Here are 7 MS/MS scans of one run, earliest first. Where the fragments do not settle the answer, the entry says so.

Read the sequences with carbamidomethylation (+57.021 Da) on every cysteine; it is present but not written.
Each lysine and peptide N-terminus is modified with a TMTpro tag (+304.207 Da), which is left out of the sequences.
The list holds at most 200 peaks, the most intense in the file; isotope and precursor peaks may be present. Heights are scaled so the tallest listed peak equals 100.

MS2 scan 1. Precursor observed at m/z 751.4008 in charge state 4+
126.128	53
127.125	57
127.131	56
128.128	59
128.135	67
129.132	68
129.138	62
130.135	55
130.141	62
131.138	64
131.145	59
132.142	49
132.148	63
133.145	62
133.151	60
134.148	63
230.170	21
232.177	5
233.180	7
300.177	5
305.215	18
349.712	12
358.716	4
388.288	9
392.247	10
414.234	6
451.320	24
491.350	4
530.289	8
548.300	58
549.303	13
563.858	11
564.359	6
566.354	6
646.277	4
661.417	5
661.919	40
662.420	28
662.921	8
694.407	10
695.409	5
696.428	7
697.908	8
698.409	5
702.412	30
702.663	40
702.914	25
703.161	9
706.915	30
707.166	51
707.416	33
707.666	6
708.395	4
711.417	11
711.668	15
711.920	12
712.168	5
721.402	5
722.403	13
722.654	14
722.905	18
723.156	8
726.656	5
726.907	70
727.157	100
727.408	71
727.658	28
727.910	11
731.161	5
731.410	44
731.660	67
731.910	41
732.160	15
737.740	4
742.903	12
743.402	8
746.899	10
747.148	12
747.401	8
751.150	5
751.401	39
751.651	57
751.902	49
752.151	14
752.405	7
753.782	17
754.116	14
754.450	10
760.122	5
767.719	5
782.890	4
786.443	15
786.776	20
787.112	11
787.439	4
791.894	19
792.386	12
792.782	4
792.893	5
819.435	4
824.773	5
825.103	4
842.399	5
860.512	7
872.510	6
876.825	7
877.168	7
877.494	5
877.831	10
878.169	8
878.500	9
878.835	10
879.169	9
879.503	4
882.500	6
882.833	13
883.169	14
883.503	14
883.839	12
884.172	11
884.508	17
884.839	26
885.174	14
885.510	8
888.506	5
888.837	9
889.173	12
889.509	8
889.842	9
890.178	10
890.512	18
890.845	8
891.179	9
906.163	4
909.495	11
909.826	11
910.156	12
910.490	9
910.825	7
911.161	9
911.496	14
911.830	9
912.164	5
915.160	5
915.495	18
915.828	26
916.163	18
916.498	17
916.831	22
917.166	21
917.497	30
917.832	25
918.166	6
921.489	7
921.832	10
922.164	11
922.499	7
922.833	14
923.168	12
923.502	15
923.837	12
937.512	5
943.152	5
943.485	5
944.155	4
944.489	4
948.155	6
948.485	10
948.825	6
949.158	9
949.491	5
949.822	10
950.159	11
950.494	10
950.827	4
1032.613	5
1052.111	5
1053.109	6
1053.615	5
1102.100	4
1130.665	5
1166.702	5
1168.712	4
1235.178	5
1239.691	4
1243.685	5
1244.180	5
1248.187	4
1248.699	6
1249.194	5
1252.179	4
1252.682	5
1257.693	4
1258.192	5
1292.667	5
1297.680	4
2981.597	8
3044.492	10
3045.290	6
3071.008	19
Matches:
1) SSS[Phospho]PVTELTARS[Phospho]PVKQDK (80%)
2) SS[Phospho]SPVTELTARS[Phospho]PVKQDK (20%)
The site of the modification is ambiguous.
Fragment annotation, assuming the first:
mz,ion
727.157,precursor-H3PO4++++ iso1
727.408,precursor-H3PO4++++ iso2
726.907,precursor-H3PO4++++
129.132,tag reporter
128.135,tag reporter
131.138,tag reporter
134.148,tag reporter
132.148,tag reporter
133.145,tag reporter
129.138,tag reporter
130.141,tag reporter
133.151,tag reporter
131.145,tag reporter
128.128,tag reporter
548.300,b3-H3PO4+
127.125,tag reporter
751.651,precursor++++ iso1
127.131,tag reporter
130.135,tag reporter
126.128,tag reporter
132.142,tag reporter
751.902,precursor++++ iso2
661.919,y6++
751.401,precursor++++
727.658,precursor-H3PO4++++ iso3
662.420,y6++ iso1
451.320,y1+
786.776,y15+++ iso1
791.894,b12-H3PO4++
305.215,intact tag
786.443,y15+++
752.151,precursor++++ iso3
549.303,b3-H3PO4+ iso1
747.148,precursor-NH3++++
787.112,y15+++ iso2
563.858,y4++
746.899,precursor-H2O++++
392.247,b1+
694.407,y3+
747.401,precursor-NH3++++ iso1
662.921,y6++ iso2
696.428,y7-H3PO4++
564.359,y4++ iso1
695.409,y3+ iso1
842.399,b5+
646.277,b3+
708.395,b11-H3PO4++
787.439,y15+++ iso3

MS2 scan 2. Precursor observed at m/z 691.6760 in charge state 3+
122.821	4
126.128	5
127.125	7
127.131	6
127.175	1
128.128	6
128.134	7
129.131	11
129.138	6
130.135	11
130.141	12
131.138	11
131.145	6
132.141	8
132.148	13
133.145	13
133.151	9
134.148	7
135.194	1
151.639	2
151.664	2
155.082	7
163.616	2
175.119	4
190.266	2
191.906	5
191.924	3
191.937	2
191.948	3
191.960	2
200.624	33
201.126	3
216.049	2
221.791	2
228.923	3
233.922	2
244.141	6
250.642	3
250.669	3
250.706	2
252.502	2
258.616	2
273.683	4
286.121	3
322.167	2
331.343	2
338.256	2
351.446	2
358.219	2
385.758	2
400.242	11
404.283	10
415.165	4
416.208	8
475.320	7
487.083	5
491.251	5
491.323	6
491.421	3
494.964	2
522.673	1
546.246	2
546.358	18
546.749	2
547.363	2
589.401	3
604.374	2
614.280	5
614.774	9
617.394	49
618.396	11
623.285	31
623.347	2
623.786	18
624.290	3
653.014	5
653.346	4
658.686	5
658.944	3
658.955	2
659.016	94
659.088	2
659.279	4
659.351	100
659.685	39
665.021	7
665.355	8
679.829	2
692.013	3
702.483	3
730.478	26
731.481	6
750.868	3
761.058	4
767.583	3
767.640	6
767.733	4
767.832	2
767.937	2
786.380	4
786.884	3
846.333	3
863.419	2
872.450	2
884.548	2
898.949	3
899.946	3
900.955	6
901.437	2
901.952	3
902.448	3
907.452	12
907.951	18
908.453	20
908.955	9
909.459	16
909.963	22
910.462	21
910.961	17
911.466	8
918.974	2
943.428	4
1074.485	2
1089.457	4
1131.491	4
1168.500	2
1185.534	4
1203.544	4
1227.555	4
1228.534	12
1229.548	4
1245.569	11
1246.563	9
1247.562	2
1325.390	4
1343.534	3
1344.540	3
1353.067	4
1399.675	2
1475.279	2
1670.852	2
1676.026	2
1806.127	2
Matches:
1) VAAALPGMESTQDRS[Phospho]R (99%)
Mods: phosphorylation on S15
Precursor error: +0.7 ppm
Backbone bonds with an ion: 7 of 15
Stretches of unproven order: P6-G7, M8-S15
Fragment annotation:
mz,ion
659.351,precursor-H3PO4+++ iso1
659.016,precursor-H3PO4+++
617.394,b4+
659.685,precursor-H3PO4+++ iso2
200.624,y3-H3PO4++
623.285,y11-H3PO4++
730.478,b5+
546.358,b3+
623.786,y11-H3PO4++ iso1
133.145,tag reporter
132.148,tag reporter
130.141,tag reporter
618.396,b4+ iso1
131.138,tag reporter
400.242,y3-H3PO4+
1245.569,y11-H3PO4+
129.131,tag reporter
130.135,tag reporter
404.283,b1+
133.151,tag reporter
1246.563,y11-H3PO4+ iso1
416.208,y7-H3PO4++
132.141,tag reporter
128.134,tag reporter
475.320,b2+
127.125,tag reporter
134.148,tag reporter
155.082,internal PG
128.128,tag reporter
129.138,tag reporter
131.145,tag reporter
127.131,tag reporter
731.481,b5+ iso1
244.141,y2-H3PO4+
126.128,tag reporter
415.165,internal PGME
786.380,y15-H3PO4++
175.119,y1+
589.401,a4+
624.290,y11-H3PO4++ iso2
286.121,internal PGM
1343.534,y11+
750.868,y14-H3PO4++
786.884,y15-H3PO4++ iso1
1344.540,y11+ iso1
201.126,y3-H3PO4++ iso1
702.483,a5+
884.548,b7+
546.246,y9-H3PO4++
1247.562,y11-H3PO4+ iso2
322.167,y5-H3PO4++
547.363,b3+ iso1
679.829,y12-H3PO4++
546.749,y9-H3PO4++ iso1

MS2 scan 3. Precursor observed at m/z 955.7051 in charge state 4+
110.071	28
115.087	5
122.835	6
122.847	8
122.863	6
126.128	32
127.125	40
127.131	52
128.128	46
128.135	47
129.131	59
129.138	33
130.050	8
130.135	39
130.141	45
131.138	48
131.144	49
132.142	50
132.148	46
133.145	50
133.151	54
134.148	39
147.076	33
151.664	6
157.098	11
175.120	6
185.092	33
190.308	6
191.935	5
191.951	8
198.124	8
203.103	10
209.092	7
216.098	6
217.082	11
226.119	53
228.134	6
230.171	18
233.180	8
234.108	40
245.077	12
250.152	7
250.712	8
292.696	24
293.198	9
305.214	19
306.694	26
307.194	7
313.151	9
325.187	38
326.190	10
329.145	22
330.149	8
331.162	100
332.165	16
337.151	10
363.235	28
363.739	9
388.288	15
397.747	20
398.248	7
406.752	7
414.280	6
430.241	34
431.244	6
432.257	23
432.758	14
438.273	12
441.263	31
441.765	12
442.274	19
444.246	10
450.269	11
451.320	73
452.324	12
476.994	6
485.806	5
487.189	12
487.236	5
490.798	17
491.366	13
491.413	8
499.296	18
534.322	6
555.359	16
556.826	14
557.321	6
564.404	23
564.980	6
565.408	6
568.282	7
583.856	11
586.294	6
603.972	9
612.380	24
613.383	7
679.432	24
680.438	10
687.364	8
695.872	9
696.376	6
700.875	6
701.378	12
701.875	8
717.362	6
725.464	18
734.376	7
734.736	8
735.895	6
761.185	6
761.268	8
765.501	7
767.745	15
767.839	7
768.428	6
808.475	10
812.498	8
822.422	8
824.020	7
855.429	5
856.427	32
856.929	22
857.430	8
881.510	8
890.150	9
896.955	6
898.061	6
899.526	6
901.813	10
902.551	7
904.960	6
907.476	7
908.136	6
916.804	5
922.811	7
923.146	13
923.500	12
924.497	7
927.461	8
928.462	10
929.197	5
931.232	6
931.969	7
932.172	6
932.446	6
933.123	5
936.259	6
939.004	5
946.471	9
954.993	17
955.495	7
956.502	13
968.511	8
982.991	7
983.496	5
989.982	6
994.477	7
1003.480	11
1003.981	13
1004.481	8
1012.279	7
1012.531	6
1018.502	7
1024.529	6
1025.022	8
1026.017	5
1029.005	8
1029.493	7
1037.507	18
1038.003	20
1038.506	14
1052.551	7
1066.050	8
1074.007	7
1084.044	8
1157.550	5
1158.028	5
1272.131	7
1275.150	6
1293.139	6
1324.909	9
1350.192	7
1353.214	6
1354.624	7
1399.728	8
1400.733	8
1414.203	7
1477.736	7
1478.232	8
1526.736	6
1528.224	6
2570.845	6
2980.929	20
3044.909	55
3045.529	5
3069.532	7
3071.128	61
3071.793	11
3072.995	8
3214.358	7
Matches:
1) HGILSSVNYDEEPDKEEDEGGNLSS[Phospho]PSAR (70%)
2) HGILSSVNYDEEPDKEEDEGGNLS[Phospho]SPSAR (20%)
The site of the modification is ambiguous.
Fragment annotation, assuming the first:
mz,ion
129.131,tag reporter
133.151,tag reporter
127.131,tag reporter
133.145,tag reporter
132.142,tag reporter
131.144,tag reporter
131.138,tag reporter
128.135,tag reporter
132.148,tag reporter
128.128,tag reporter
130.141,tag reporter
127.125,tag reporter
134.148,tag reporter
130.135,tag reporter
430.241,y4+
129.138,tag reporter
126.128,tag reporter
441.263,b6-H2O++
363.235,b4++
110.071,Imm-H
306.694,b3++
612.380,b3+
397.747,b5-H2O++
1038.003,y17-H3PO4++ iso1
305.214,intact tag
442.274,b1+
1037.507,y17-H3PO4++
725.464,b4+
499.296,b2+
490.798,b7-H2O++
556.826,b8++
1038.506,y17-H3PO4++ iso2
441.765,b6-H2O++ iso1
450.269,b6++
363.739,b4++ iso1
695.872,b10++
812.498,b5+
927.461,y10-H3PO4+
881.510,b6-H2O+
613.383,b3+ iso1
406.752,b5++
307.194,b3++ iso1
398.248,b5-H2O++ iso1
1018.502,internal PDKEED
250.152,b2++
586.294,y6-H3PO4+
696.376,b10++ iso1
431.244,y4+ iso1
175.120,y1+
414.280,a1+
899.526,b6+

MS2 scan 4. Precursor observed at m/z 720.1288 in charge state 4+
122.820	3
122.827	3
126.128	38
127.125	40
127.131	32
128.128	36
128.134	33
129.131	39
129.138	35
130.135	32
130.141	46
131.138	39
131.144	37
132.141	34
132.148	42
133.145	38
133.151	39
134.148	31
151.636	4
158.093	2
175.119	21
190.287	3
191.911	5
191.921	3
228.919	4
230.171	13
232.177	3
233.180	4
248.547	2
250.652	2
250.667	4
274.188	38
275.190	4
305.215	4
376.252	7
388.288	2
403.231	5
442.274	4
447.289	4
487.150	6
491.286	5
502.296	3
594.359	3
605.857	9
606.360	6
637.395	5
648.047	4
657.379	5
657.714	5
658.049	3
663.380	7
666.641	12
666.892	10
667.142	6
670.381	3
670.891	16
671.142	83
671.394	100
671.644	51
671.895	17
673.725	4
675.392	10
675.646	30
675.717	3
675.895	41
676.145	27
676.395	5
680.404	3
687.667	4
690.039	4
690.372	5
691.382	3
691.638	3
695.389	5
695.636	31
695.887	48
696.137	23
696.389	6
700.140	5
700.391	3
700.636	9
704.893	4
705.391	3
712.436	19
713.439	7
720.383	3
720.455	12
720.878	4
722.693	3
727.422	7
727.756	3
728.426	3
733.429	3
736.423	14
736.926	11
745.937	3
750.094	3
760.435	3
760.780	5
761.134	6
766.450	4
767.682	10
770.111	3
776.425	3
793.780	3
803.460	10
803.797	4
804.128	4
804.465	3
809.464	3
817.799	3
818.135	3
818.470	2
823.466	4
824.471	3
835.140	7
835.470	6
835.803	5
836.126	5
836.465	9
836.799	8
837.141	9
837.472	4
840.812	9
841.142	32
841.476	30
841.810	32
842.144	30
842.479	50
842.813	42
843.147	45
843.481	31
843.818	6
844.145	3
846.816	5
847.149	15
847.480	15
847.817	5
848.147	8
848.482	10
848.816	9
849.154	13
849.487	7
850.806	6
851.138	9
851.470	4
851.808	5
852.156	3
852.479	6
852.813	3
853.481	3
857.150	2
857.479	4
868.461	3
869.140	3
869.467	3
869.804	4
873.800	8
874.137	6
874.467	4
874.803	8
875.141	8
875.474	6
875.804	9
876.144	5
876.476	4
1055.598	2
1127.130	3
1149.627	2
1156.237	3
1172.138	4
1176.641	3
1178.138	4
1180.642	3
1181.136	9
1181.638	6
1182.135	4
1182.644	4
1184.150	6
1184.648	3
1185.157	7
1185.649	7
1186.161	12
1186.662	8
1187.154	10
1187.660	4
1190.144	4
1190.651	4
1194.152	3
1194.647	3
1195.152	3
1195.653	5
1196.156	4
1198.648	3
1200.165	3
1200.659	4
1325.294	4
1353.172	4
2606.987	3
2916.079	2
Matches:
1) AAFS[Phospho]KDES[Phospho]KEPIVEVR (99%)
Mods: phosphorylation on S4 and phosphorylation on S8
Precursor error: -1.6 ppm
Backbone bonds with an ion: 9 of 15
Stretches of unproven order: S4-S8, K9-E10, P11-I12
Fragment annotation:
mz,ion
695.887,precursor-H3PO4++++ iso1
130.141,tag reporter
132.148,tag reporter
127.125,tag reporter
129.131,tag reporter
133.151,tag reporter
131.138,tag reporter
274.188,y2+
126.128,tag reporter
133.145,tag reporter
131.144,tag reporter
128.128,tag reporter
129.138,tag reporter
132.141,tag reporter
128.134,tag reporter
127.131,tag reporter
130.135,tag reporter
695.636,precursor-H3PO4++++
134.148,tag reporter
696.137,precursor-H3PO4++++ iso2
175.119,y1+
712.436,y6+
736.423,y10-H3PO4++
736.926,y10-H3PO4++ iso1
605.857,b6-H3PO4++
713.439,y6+ iso1
376.252,b1+
663.380,b4-H3PO4+
696.389,precursor-H3PO4++++ iso3
606.360,b6-H3PO4++ iso1
637.395,y8++
403.231,y3+
275.190,y2+ iso1
447.289,b2+
305.215,intact tag
823.466,y7-H2O+
824.471,y7-H2O+ iso1
1176.641,b5-NH3+
502.296,y4+
594.359,b3+
670.381,b7-H3PO4++
722.693,b10+++
158.093,y1-NH3+

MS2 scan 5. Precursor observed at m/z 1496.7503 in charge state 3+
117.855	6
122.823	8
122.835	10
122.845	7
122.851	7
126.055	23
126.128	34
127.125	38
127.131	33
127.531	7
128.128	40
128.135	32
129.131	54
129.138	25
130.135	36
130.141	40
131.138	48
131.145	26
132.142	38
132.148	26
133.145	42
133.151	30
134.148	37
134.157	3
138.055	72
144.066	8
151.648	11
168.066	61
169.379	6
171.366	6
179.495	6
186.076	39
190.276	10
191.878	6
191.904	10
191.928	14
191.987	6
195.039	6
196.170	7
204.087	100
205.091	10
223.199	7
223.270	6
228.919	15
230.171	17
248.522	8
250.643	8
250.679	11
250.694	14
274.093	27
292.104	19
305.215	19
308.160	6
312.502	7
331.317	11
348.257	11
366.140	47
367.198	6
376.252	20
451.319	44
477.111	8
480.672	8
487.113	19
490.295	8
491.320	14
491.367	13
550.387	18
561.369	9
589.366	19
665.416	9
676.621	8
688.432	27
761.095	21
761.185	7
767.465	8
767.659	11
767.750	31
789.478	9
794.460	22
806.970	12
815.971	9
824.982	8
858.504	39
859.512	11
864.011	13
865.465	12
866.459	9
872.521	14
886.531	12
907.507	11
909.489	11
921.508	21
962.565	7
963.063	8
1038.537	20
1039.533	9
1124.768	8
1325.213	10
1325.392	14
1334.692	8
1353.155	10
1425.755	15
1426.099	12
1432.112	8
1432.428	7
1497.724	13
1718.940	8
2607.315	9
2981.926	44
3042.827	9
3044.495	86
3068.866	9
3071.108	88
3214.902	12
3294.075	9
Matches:
1) ANVVTS[Phospho]PKENIPT[Phospho]PALESTESSNTTIEDEDVK (30%)
2) ANVVTS[Phospho]PKENIPTPALESTES[Phospho]SNTTIEDEDVK (15%)
3) ANVVTS[Phospho]PKENIPTPALES[Phospho]TESSNTTIEDEDVK (15%)
4) ANVVTS[Phospho]PKENIPTPALESTESS[Phospho]NTTIEDEDVK (10%)
The site of the modification is ambiguous.
Fragment annotation, assuming the first:
mz,ion
129.131,tag reporter
131.138,tag reporter
451.319,y1+
133.145,tag reporter
130.141,tag reporter
128.128,tag reporter
858.504,b6-H3PO4+
127.125,tag reporter
132.142,tag reporter
134.148,tag reporter
130.135,tag reporter
126.128,tag reporter
127.131,tag reporter
128.135,tag reporter
133.151,tag reporter
688.432,b4+
132.148,tag reporter
131.145,tag reporter
129.138,tag reporter
794.460,y4+
921.508,b11++
1038.537,y6+
376.252,b1+
305.215,intact tag
589.366,b3+
550.387,y2+
872.521,b11-H3PO4++
886.531,internal PKENI
348.257,a1+
909.489,y5+
859.512,b6-H3PO4+ iso1
815.971,b10-H3PO4++
561.369,a3+
1039.533,y6+ iso1
789.478,b5+
665.416,y3+
490.295,b2+
134.157,tag reporter

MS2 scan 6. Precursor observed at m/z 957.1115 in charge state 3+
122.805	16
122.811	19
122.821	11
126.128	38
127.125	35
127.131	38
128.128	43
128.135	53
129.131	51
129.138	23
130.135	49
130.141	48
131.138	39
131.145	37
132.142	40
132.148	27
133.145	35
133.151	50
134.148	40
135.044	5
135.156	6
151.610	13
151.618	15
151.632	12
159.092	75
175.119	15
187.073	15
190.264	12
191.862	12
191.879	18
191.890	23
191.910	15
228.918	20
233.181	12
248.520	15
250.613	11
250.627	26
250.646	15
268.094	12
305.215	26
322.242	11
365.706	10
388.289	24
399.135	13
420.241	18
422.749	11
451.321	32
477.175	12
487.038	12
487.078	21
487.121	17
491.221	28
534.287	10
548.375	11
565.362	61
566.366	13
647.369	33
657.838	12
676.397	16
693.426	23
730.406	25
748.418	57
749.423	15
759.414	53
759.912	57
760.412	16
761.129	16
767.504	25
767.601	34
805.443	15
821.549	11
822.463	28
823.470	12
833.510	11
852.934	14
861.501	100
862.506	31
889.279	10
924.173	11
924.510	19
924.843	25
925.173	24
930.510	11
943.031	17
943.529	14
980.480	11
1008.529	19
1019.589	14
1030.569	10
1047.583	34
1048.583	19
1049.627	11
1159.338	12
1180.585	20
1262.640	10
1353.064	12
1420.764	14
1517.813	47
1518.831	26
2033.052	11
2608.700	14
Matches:
1) DNLTLWTS[Phospho]DMQGDGEEQNK (70%)
2) DNLTLWT[Phospho]SDMQGDGEEQNK (30%)
The site of the modification is ambiguous.
Fragment annotation, assuming the first:
mz,ion
861.501,b5+
159.092,Imm-W
565.362,y2+
748.418,b4+
128.135,tag reporter
129.131,tag reporter
133.151,tag reporter
130.135,tag reporter
130.141,tag reporter
128.128,tag reporter
132.142,tag reporter
134.148,tag reporter
131.138,tag reporter
127.131,tag reporter
126.128,tag reporter
131.145,tag reporter
127.125,tag reporter
133.145,tag reporter
1047.583,b6+
647.369,b3+
451.321,y1+
862.506,b5+ iso1
822.463,y4+
132.148,tag reporter
305.215,intact tag
730.406,b4-H2O+
129.138,tag reporter
693.426,y3+
1180.585,y8+
1048.583,b6+ iso1
1008.529,y6+
420.241,b1+
676.397,y3-NH3+
805.443,y4-NH3+
749.423,b4+ iso1
1019.589,a6+
566.366,y2+ iso1
823.470,y4+ iso1
833.510,a5+
534.287,b2+
135.156,tag reporter

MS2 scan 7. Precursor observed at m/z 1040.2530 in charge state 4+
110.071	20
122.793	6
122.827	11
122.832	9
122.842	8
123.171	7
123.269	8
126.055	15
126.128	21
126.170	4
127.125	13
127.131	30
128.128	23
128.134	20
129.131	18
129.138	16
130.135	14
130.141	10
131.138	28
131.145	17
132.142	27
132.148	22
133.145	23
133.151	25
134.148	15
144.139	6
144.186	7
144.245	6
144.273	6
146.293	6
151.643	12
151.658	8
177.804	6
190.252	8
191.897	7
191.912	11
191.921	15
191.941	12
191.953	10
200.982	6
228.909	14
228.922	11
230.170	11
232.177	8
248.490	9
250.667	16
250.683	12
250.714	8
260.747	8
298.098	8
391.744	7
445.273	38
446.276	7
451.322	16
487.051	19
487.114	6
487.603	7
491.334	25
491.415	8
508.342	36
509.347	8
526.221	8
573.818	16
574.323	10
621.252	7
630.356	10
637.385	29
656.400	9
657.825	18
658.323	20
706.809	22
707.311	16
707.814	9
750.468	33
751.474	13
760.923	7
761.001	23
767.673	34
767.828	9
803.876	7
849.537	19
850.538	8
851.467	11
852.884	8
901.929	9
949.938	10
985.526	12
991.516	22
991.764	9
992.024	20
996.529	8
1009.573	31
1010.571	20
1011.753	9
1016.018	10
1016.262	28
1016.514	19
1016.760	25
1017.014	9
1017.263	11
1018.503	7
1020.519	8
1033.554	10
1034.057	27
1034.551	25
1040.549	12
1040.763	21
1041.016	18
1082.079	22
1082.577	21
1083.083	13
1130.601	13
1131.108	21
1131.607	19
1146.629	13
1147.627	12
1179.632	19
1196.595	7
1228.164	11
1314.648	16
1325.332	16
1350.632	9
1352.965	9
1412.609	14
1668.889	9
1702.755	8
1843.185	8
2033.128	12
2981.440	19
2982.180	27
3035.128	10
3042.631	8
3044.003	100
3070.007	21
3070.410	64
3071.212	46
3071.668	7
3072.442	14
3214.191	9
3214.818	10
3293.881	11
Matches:
1) AS[Phospho]PGSSSGGDRS[Phospho]PPPPPPPPPSDEALLHCVLEGK (50%)
2) AS[Phospho]PGS[Phospho]SSGGDRSPPPPPPPPPSDEALLHCVLEGK (15%)
3) AS[Phospho]PGSS[Phospho]SGGDRSPPPPPPPPPSDEALLHCVLEGK (10%)
4) AS[Phospho]PGSSS[Phospho]GGDRSPPPPPPPPPSDEALLHCVLEGK (10%)
The site of the modification is ambiguous.
Fragment annotation, assuming the first:
mz,ion
445.273,b2-H3PO4+
508.342,y2+
750.468,y4+
1009.573,y6+
127.131,tag reporter
637.385,y3+
131.138,tag reporter
132.142,tag reporter
133.151,tag reporter
128.128,tag reporter
133.145,tag reporter
132.148,tag reporter
706.809,b12-H3PO4++
1082.079,y17++
1082.577,y17++ iso1
126.128,tag reporter
1131.108,y18++ iso1
128.134,tag reporter
1010.571,y6+ iso1
110.071,Imm-H
1131.607,y18++ iso2
849.537,y5+
129.131,tag reporter
131.145,tag reporter
707.311,b12-H3PO4++ iso1
129.138,tag reporter
451.322,y1+
573.818,y7++
134.148,tag reporter
130.135,tag reporter
1412.609,b12-H3PO4+
1146.629,y7+
1130.601,y18++
751.474,y4+ iso1
1083.083,y17++ iso2
127.125,tag reporter
1147.627,y7+ iso1
630.356,y8++
574.323,y7++ iso1
130.141,tag reporter
1033.554,y16++
707.814,b12-H3PO4++ iso2
509.347,y2+ iso1
850.538,y5+ iso1
446.276,b2-H3PO4+ iso1

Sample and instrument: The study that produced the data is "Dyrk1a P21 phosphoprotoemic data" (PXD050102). The sample was prepared from Mus musculus. The study characterises knock-in mice carrying a human autism-linked Dyrk1a frameshift mutation (I48K) and tests whether early chronic lithium treatment rescues their phenotypes. Whole-brain phospho-proteomes were compared between wild-type and mutant mice, vehicle- or lithium-treated, at postnatal day 21. Only two fraction runs are deposited, so each run likely holds several conditions. Whole brains snap-frozen, trypsin-digested, fractionated by solid-phase extraction; phosphopeptides enriched by site-specific antibody immunoaffinity (protein A beads); LC-MS/MS on Orbitrap Fusion. Experimental condition: material: whole brain; time: postnatal day 21; extract: phosphopeptide immunoaffinity enrichment. Protease used: trypsin. Mass spectrometer Orbitrap Fusion, fragmentation HCD.